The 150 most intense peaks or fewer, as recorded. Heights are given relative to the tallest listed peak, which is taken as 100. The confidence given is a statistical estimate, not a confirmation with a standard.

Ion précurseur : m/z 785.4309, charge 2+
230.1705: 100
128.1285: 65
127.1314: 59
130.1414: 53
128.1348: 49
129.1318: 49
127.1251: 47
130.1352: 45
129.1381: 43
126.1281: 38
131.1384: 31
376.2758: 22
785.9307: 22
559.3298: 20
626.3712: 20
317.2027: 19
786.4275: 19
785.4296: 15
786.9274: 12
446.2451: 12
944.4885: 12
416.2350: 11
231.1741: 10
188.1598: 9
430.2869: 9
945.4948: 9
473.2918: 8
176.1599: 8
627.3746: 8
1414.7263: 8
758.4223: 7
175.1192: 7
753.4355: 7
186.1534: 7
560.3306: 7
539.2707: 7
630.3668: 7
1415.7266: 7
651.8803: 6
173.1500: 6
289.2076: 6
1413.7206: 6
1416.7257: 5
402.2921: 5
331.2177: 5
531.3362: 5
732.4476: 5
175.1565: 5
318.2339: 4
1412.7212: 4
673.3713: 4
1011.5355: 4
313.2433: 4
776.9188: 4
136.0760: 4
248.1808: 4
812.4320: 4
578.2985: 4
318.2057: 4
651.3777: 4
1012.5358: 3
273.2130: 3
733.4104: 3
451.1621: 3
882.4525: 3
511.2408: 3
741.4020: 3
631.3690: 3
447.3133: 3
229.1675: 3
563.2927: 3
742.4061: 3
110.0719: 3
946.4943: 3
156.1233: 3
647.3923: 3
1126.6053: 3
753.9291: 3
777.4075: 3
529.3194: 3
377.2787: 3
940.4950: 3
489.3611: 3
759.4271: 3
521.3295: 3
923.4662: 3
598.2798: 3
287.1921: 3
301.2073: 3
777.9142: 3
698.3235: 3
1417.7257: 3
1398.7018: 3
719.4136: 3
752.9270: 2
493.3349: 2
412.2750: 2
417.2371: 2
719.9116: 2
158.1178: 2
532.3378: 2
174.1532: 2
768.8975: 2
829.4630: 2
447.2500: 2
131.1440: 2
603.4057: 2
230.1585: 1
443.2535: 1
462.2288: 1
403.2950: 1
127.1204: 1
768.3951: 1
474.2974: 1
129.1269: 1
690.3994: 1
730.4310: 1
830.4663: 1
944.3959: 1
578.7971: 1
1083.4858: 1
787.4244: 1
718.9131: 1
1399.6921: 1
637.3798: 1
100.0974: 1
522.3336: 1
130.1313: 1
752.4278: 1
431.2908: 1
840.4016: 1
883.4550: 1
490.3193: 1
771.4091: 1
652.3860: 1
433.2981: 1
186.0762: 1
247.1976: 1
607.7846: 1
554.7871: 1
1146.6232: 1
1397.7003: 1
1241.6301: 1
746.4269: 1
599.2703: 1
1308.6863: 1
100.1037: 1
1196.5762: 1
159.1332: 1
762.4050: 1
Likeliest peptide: [+229.1629]-SLEAQADK[+229.1629]YS 0.99
Mods: a TMT 6/10/11-plex tag on the N-terminus and a TMT 6/10/11-plex tag on K8
Theoretical neutral mass: 1568.8452 Da
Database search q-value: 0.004
Protein match: Tropomyosin beta chain (Tpm2, P58774)
Position in protein: 206-215
Taxon: Mus musculus
Explained peaks: 126.1281 [tag reporter], 127.1204 [tag reporter], 127.1251 [tag reporter], 127.1314 [tag reporter], 128.1285 [tag reporter], 128.1348 [tag reporter], 129.1269 [tag reporter], 129.1318 [tag reporter], 129.1381 [tag reporter], 130.1313 [tag reporter], 130.1352 [tag reporter], 130.1414 [tag reporter], 131.1384 [tag reporter], 131.1440 [tag reporter], 136.0760 [immonium Y], 230.1705 [cleaved tag], 231.1741 [cleaved tag isotope], 289.2076 [a1], 317.2027 [b1], 318.2057 [b1 isotope], 402.2921 [a2], 403.2950 [a2 isotope], 412.2750 [b2-H2O], 430.2869 [b2], 431.2908 [b2 isotope], 531.3362 [a3], 532.3378 [a3 isotope], 559.3298 [b3], 560.3306 [b3 isotope], 626.3712 [y3], 627.3746 [y3 isotope], 630.3668 [b4], 631.3690 [b4 isotope], 651.3777 [b8^2+], 730.4310 [a5], 741.4020 [y4], 742.4061 [y4 isotope], 758.4223 [b5], 759.4271 [b5 isotope], 776.9188 [prec-NH3^2+], 785.4296 [prec^2+], 785.9307 [prec^2+ isotope], 786.4275 [prec^2+ 2nd isotope], 786.9274 [prec^2+ 3rd isotope], 812.4320 [y5], 829.4630 [b6], 830.4663 [b6 isotope], 923.4662 [y6-NH3], 940.4950 [y6], 944.4885 [b7], 945.4948 [b7 isotope], 946.4943 [b7 2nd isotope], 1011.5355 [y7], 1012.5358 [y7 isotope]

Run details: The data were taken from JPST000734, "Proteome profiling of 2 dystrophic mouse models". Material from Mus musculus was analysed. Sample details: strain: C57BL/6 background; material: tibialis anterior muscle; health: mixed: healthy and Duchenne muscular dystrophy models; time: 16 weeks of age; multiplexed genotypes: wild type, mdx, mdx52 (3 mice each); fraction: IEF fraction 36. The sample was digested using trypsin. Acquired on Q Exactive with HCD.